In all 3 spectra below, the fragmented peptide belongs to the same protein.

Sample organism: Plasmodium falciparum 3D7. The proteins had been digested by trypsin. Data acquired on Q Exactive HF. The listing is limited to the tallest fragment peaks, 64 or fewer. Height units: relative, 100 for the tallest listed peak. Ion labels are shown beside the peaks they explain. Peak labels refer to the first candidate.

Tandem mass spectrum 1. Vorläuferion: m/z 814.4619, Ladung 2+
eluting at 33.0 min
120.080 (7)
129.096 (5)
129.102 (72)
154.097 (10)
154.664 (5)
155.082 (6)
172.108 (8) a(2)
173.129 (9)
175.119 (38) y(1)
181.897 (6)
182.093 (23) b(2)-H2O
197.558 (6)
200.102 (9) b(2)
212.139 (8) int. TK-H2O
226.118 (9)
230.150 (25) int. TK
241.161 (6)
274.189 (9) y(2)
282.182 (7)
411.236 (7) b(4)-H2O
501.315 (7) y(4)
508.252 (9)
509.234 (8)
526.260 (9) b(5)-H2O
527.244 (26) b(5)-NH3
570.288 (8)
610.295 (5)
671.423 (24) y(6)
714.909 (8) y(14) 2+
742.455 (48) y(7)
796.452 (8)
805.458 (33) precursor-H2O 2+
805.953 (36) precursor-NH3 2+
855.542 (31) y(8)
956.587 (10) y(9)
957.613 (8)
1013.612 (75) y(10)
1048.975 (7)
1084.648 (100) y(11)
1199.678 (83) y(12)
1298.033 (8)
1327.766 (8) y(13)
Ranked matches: {"QATKDAGTIAGLNIVR": "fairly confident, 85%"}

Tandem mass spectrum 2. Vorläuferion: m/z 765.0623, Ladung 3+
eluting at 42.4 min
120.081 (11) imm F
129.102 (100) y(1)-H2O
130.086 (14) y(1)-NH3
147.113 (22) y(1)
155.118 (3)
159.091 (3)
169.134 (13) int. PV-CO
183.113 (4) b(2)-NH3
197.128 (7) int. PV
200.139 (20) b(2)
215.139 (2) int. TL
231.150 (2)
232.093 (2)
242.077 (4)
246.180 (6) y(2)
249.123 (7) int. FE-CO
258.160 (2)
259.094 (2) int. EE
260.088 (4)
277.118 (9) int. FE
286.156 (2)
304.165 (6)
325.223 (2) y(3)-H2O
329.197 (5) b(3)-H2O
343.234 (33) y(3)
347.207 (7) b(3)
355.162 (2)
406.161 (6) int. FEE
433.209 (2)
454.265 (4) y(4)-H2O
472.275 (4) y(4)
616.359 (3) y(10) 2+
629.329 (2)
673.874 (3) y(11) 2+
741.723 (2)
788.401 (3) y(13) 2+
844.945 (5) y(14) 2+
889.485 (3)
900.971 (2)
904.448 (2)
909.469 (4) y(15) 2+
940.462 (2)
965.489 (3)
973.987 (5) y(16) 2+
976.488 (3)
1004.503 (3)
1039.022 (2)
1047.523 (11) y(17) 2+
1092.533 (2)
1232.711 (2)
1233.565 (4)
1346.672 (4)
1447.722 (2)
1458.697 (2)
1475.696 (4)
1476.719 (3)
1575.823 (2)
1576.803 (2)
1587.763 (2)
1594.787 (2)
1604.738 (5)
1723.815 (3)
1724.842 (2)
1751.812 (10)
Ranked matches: {"AKFEELNDDLFRETLEPVK": "confident, 99%"}

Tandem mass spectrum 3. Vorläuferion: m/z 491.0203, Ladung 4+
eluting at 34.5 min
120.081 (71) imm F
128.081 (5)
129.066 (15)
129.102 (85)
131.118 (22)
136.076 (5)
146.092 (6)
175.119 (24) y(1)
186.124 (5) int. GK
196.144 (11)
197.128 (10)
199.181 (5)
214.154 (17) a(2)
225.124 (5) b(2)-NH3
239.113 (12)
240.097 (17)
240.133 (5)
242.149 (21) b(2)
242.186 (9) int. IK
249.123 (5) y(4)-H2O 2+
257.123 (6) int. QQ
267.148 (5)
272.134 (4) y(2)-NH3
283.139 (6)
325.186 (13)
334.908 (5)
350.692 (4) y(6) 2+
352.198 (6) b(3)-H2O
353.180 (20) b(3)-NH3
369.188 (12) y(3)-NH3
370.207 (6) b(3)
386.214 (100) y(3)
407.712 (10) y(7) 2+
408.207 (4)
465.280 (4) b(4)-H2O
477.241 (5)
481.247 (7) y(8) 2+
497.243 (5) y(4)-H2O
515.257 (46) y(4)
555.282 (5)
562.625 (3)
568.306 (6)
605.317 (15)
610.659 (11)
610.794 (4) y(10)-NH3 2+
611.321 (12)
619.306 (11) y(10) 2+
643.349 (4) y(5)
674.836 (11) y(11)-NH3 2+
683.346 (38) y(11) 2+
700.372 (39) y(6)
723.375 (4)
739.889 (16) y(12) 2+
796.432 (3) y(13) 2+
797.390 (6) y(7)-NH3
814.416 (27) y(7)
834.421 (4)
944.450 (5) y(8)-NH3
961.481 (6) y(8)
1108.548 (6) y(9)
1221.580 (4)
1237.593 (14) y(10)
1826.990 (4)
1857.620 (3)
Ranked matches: {"IQQIIKEFFNGKEPNR": "confident, 99%"}

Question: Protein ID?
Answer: Endoplasmic reticulum chaperone BIP (PF3D7_0917900, Q8I2X4).

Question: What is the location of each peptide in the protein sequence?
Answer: QATKDAGTIAGLNIVR (180-195), AKFEELNDDLFRETLEPVK (322-340), IQQIIKEFFNGKEPNR (368-383).

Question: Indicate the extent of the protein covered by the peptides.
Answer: Out of 652 residues, 51; that is 8%.